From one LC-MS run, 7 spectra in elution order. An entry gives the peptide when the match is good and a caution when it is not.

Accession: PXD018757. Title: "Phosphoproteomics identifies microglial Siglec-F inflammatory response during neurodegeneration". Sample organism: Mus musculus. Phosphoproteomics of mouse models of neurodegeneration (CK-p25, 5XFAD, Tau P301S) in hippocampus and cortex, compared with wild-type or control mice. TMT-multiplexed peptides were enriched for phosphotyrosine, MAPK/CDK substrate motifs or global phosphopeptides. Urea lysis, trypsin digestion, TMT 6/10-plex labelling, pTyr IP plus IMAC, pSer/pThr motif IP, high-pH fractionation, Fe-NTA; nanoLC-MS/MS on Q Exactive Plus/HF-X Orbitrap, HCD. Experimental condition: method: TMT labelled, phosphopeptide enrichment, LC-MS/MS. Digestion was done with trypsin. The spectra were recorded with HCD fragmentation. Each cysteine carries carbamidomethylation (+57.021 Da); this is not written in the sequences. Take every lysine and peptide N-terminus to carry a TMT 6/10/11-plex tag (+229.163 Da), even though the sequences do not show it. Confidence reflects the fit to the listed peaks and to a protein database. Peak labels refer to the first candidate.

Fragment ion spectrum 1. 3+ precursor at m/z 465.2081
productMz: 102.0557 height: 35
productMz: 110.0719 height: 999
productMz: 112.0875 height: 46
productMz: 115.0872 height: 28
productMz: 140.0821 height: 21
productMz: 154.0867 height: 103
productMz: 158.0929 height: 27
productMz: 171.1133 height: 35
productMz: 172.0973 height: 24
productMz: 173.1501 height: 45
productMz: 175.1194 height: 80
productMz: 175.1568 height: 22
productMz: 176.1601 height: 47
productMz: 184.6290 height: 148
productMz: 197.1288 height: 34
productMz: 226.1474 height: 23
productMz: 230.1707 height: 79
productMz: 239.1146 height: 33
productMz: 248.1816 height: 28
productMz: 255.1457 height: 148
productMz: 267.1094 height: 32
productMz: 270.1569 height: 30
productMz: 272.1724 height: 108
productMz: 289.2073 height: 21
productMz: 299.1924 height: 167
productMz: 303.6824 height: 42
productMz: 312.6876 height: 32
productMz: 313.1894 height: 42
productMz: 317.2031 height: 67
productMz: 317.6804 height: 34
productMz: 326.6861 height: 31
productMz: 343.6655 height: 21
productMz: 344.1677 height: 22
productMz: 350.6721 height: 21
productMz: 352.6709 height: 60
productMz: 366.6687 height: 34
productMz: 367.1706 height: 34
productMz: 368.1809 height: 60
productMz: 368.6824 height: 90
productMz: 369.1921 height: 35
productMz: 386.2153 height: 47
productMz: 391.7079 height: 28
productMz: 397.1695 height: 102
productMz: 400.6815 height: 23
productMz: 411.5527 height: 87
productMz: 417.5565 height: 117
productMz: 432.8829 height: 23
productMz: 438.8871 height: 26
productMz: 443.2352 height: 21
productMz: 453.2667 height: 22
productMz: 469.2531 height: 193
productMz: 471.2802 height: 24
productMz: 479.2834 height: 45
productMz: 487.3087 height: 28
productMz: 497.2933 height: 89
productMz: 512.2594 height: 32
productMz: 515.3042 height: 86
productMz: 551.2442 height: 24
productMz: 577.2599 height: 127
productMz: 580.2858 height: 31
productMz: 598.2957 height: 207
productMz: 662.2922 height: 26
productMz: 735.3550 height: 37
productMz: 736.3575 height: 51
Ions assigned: y1 +R at 175.1194, y2 +P at 272.1724, y3 +N at 386.2153, y5 +EM(ox) at 662.2922, b1 +S(ph) at 397.1695, b4^2+ +PTH at 366.6687, y1-NH3 at 158.0929, y2-NH3 at 255.1457, y3-NH3 at 369.1921, y4-CH4SO at 469.2531, y5-CH4SO at 598.2957, y6-CH4SO at 735.3550, b3-H3PO4 at 497.2933, b3-H2O at 577.2599, b4-H3PO4^2+ at 317.6804, int. TH at 239.1146, int. HE at 267.1094, imm(E) at 102.0557, imm(H) at 110.0719, imm(R-NH3) at 112.0875, intact tag at 230.1707
Candidate: S(ph)PTHEM(ox)NPR
ID confidence: 95%
Error: -2.5 ppm; Bond coverage: 5 of 8

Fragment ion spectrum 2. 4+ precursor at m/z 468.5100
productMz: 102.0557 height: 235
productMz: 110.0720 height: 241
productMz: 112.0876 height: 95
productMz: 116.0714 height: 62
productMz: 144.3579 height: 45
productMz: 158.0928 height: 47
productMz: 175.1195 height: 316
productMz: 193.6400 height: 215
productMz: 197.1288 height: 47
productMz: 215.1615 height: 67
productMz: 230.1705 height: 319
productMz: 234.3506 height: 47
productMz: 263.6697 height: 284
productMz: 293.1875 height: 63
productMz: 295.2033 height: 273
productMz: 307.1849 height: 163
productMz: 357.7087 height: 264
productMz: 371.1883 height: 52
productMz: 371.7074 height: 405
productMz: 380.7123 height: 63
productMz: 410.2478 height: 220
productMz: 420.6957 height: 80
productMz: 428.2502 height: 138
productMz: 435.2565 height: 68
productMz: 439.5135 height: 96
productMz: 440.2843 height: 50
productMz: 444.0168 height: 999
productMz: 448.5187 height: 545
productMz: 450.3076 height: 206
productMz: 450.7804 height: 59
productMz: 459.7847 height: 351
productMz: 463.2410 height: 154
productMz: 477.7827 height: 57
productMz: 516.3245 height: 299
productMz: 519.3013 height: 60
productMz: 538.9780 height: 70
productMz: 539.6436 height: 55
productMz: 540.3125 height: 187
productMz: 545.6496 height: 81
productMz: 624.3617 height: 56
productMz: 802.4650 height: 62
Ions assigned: y1 +R at 175.1195, y3^2+ +GK at 295.2033, y5^2+ +TE at 410.2478, y6^2+ +V at 459.7847, y7^2+ +I at 516.3245, y9^2+ +SE at 624.3617, b1^2+ +R at 193.6400, b5^2+ at 420.6957, y1-NH3 at 158.0928, y5-NH3 at 802.4650, y6-H2O^2+ at 450.7804, b2-NH3 at 440.2843, b3-H3PO4^2+ at 263.6697, b4-H3PO4^2+ at 307.1849, b5-H3PO4^2+ at 371.7074, b6-H3PO4^2+ at 428.2502, b7-H3PO4^2+ at 477.7827, precursor-H3PO4^4+ at 444.0168, imm(E) at 102.0557, imm(R-NH3) at 112.0876, intact tag at 230.1705
Candidate: RAS(ph)SEIVTEGKR
ID confidence: 95%
Error: +1.6 ppm; Bond coverage: 7 of 11

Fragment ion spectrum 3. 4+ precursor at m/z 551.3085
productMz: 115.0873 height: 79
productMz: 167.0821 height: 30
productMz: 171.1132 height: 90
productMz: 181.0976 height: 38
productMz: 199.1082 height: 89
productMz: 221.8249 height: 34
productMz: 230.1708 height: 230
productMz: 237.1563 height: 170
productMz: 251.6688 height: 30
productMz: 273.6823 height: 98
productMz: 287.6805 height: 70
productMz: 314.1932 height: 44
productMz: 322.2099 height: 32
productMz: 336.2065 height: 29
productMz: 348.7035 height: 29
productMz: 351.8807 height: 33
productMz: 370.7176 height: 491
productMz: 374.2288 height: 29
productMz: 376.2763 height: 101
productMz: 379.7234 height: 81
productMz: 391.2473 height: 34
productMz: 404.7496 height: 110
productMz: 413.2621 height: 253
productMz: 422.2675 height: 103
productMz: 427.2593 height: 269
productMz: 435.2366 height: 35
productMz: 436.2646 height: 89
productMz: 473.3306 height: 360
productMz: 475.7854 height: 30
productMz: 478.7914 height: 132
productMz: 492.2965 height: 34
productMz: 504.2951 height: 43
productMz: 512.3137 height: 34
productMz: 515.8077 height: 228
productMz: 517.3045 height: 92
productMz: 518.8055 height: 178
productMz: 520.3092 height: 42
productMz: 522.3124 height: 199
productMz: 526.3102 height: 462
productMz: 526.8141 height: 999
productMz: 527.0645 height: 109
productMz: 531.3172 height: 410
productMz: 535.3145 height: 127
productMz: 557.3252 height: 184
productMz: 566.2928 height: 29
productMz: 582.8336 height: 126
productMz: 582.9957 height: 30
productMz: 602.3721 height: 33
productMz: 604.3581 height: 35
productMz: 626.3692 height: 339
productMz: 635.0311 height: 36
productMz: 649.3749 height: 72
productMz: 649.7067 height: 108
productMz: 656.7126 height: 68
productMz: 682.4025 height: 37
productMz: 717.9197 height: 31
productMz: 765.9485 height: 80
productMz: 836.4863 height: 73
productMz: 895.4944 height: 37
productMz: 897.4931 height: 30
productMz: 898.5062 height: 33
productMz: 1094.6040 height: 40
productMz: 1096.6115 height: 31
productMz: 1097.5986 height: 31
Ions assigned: y1 +K at 376.2763, y2 +P at 473.3306, y3 +E at 602.3721, y6^2+ +PTR at 478.7914, y7^3+ +P at 351.8807, y9^2+ +PT at 626.3692, b2^2+ +SR at 237.1563, b3^2+ +T at 287.6805, b4^2+ +P at 336.2065, y7-NH3^2+ at 518.8055, y12-H3PO4^2+ at 765.9485, b3-NH3 at 557.3252, b5-H3PO4^2+ at 370.7176, b6-H3PO4^2+ at 427.2593, b7-H3PO4^2+ at 475.7854, b8-H3PO4^2+ at 526.3102, b8-H2O^2+ at 566.2928, precursor-H3PO4^4+ at 526.8141, int. TP-CO at 171.1132, int. TP-H2O at 181.0976, int. TP at 199.1082, intact tag at 230.1708, precursor-H3PO4^4+ iso1 at 527.0645
Candidate: SRTPS(ph)LPTPPTREPK
ID confidence: 98%
Error: +3.3 ppm; Bond coverage: 9 of 14

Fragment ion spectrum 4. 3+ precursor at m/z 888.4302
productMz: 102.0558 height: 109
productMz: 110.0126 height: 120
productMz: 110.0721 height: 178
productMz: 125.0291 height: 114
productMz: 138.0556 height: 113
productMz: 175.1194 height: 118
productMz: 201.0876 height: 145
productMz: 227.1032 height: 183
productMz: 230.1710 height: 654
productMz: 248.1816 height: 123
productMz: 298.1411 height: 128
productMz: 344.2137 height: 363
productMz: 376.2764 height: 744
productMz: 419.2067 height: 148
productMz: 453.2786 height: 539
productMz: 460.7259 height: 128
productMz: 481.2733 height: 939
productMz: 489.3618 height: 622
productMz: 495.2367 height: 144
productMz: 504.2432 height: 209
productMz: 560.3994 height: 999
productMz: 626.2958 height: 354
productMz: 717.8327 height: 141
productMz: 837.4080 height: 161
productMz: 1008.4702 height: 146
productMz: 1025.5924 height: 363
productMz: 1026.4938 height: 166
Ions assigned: y1 +K at 376.2764, y2 +L at 489.3618, y3 +A at 560.3994, b1 +N at 344.2137, b2 +H at 481.2733, b6 at 837.4080, b6^2+ at 419.2067, b7-H3PO4^2+ at 460.7259, b8-H3PO4^2+ at 504.2432, a2 at 453.2786, int. EA at 201.0876, int. PE at 227.1032, int. PEA at 298.1411, imm(E) at 102.0558, imm(H) at 110.0721, intact tag at 230.1710
Candidate: NHPGSDT(ph)SPEAEASSGGGGVALK
ID confidence: 30%
Not ruled out: NHPGSDTSPEAEASS(ph)GGGGVALK (20%); NHPGSDTSPEAEAS(ph)SGGGGVALK (20%); NHPGSDTS(ph)PEAEASSGGGGVALK (20%)
Localization is not certain.

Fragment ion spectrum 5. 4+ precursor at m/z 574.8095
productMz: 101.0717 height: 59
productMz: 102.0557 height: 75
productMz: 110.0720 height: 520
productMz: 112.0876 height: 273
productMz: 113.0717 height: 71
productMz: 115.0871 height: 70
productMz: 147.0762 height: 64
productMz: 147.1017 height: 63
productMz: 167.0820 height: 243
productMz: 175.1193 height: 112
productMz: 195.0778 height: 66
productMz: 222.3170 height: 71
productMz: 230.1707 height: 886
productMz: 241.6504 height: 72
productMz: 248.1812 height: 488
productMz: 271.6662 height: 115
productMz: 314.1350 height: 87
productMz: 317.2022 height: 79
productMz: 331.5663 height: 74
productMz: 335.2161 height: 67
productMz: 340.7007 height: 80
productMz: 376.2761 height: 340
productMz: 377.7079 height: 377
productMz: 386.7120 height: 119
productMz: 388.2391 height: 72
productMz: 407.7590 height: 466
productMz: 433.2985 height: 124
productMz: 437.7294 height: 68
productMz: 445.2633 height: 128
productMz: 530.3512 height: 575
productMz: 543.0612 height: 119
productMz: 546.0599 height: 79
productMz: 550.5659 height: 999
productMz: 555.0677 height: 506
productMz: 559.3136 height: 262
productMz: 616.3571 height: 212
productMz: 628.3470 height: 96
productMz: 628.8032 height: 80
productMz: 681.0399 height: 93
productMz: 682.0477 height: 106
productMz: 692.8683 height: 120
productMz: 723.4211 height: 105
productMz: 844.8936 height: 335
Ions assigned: y1 +K at 376.2761, y2 +G at 433.2985, y3 +P at 530.3512, y5^2+ +QR at 407.7590, y8^2+ +SSE at 559.3136, b1 +S at 317.2022, y4-NH3^2+ at 335.2161, b3-H3PO4^2+ at 271.6662, b5-H3PO4^2+ at 377.7079, b10-H3PO4^2+ at 628.3470, b11-H3PO4^2+ at 692.8683, int. PDT at 314.1350, imm(Q) at 101.0717, imm(E) at 102.0557, imm(R-NH3) at 112.0876, intact tag at 230.1707
Candidate: SS(ph)RPDTLLSSEQRPGK
ID confidence: 85%
Not ruled out: S(ph)SRPDTLLSSEQRPGK (10%)
Localization is not certain.
Error: +4.3 ppm; Bond coverage: 6 of 15

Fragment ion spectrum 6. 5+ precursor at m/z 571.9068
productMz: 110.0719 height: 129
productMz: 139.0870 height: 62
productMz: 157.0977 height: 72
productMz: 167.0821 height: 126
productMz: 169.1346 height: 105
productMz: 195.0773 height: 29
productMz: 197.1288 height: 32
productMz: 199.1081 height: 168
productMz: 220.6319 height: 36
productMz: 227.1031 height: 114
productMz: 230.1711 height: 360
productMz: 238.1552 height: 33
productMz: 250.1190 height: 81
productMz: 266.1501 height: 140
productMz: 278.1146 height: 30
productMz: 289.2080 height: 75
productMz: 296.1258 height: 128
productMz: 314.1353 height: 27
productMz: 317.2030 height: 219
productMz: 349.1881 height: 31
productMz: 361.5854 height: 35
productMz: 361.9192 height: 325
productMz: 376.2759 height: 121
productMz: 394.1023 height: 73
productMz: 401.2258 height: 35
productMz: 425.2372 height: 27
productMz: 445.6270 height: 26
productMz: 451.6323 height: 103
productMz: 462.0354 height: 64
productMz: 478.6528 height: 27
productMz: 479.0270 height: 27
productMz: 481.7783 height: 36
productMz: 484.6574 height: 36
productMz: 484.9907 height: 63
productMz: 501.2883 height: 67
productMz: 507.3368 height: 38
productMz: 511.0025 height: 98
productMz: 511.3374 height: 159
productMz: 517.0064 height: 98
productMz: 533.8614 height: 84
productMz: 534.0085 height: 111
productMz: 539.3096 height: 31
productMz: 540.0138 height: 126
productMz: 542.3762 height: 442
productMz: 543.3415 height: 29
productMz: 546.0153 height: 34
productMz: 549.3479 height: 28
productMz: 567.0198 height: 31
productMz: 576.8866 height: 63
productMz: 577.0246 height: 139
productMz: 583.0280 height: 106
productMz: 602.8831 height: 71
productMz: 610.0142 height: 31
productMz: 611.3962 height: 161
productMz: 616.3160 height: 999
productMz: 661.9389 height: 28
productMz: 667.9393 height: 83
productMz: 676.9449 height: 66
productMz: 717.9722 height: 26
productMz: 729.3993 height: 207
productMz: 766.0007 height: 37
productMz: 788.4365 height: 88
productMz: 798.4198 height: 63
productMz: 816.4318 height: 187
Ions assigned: y1 +K at 376.2759, y5^2+ at 542.3762, y5^3+ at 361.9192, b1 +S at 317.2030, b3 +PS at 501.2883, b4 +D at 616.3160, b5 +L at 729.3993, b6 +S at 816.4318, y5-NH3^2+ at 533.8614, y6-H3PO4^2+ at 576.8866, y8-H3PO4^2+ at 676.9449, b6-H2O at 798.4198, a1 at 289.2080, a6 at 788.4365, int. PV-CO at 169.1346, int. PV at 197.1288, int. PE-CO at 199.1081, int. PE at 227.1031, int. SPE-H2O at 296.1258, int. SPE at 314.1353, int. PES(ph) at 394.1023, intact tag at 230.1711
Candidate: SPSDLSPES(ph)PVLSS(ph)PPKRK
ID confidence: 90%
Error: +4.4 ppm; Bond coverage: 7 of 18

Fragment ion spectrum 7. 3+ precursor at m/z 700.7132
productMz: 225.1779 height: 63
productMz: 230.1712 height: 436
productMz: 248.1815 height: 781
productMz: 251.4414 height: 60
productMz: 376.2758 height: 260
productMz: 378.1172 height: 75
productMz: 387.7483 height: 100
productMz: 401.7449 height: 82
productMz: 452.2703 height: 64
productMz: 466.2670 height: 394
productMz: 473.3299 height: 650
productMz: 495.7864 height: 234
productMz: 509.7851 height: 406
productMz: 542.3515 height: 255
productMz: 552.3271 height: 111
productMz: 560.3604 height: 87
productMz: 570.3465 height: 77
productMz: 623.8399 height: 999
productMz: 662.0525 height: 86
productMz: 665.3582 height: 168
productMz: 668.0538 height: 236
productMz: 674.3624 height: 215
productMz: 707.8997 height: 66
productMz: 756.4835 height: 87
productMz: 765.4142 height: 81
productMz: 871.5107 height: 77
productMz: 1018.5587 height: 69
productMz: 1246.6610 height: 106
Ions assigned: y1 +K at 376.2758, y2 +P at 473.3299, y3 +S at 560.3604, b3 +QAL at 542.3515, b9 at 1246.6610, b9^2+ at 623.8399, y5-H3PO4 at 756.4835, b12-H3PO4^2+ at 765.4142, precursor-H3PO4^3+ at 668.0538, intact tag at 230.1712
Candidate: QALTVTHHELT(ph)SPK
ID confidence: 50%
Not ruled out: QALTVTHHELTS(ph)PK (35%)
Localization is not certain.